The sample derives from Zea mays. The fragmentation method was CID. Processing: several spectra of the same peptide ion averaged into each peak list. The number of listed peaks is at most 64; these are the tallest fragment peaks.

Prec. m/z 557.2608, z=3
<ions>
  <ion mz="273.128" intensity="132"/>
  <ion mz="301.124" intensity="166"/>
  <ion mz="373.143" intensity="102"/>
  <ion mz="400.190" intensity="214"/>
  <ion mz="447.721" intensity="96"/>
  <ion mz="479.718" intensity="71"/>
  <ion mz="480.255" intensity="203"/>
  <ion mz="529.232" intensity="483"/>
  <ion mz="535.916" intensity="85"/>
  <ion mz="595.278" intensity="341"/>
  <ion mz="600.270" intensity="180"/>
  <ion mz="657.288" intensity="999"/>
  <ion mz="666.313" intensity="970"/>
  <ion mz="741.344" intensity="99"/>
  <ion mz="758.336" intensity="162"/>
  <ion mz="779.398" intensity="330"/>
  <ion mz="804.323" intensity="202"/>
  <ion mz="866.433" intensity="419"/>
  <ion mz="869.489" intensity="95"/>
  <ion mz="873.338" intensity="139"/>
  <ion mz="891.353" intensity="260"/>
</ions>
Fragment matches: 657.288 [b6+]; 666.313 [y5+]; 529.232 [b4+]; 866.433 [y7+]; 595.278 [y4+]; 779.398 [y6+]; 891.353 [b8+]; 400.190 [b3+]; 480.255 [y3+]; 804.323 [b7+]; 600.270 [b5+]; 301.124 [b2+]; 758.336 [y13-NH3++]; 873.338 [b8-H2O+]; 273.128 [a2+]; 373.143 [int ADW]; 535.916 [p-CH4SO+++]
Match: HYVEAGM(ox)SLADWFK
Confidence: 0.99
Formula: C77H108N18O22S
Intensity explained: 94%